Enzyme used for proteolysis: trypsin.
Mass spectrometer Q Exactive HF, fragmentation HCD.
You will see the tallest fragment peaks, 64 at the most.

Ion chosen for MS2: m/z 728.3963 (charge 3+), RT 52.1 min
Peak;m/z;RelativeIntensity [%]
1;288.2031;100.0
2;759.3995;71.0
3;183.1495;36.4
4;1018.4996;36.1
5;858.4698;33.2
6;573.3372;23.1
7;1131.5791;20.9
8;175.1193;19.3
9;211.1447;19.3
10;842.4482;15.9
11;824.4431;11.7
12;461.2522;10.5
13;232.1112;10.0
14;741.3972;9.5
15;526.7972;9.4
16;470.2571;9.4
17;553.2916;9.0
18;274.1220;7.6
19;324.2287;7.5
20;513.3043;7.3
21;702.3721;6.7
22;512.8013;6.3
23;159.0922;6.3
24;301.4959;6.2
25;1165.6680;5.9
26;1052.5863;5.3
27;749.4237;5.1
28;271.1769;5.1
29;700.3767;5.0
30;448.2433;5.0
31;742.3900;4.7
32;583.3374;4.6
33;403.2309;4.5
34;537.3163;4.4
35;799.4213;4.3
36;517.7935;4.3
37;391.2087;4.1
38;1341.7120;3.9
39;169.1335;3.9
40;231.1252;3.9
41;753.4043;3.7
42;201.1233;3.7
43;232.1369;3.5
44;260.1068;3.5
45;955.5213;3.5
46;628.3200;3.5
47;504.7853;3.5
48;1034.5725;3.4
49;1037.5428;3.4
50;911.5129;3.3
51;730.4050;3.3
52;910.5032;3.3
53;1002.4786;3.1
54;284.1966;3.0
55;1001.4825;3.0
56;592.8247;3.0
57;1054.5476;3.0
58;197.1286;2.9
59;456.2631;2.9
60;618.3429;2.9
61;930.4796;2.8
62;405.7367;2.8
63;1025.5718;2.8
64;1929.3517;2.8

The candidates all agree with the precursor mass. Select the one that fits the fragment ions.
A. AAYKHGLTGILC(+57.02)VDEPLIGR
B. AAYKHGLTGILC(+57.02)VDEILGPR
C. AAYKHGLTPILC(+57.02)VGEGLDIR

C - AAYKHGLTPILC(+57.02)VGEGLDIR.

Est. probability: 0.99
Annotated peaks: 288.2031 (y2), 759.3995 (y7), 183.1495 (internal-PI-CO), 1018.4996 (y9), 858.4698 (y8), 573.3372 (y5), 1131.5791 (y10), 175.1193 (y1), 211.1447 (internal-PI), 842.4482 (b8), 824.4431 (b8-H2O), 461.2522 (b9-H2O 2+), 232.1112 (internal-C(+57.02)V-CO), 741.3972 (b7), 526.7972 (b10 2+), 470.2571 (b9 2+), 553.2916 (b5-H2O), 274.1220 (internal-LC(+57.02)), 324.2287 (internal-PIL), 702.3721 (y6), 1165.6680 (b11), 1052.5863 (b10), 271.1769 (y2-NH3), 583.3374 (b11 2+), 403.2309 (y3), 517.7935 (b10-H2O 2+), 1341.7120 (y12), 260.1068 (internal-C(+57.02)V), 628.3200 (b6), 1034.5725 (b10-H2O), 1002.4786 (y9-NH3 13C), 1001.4825 (y9-NH3)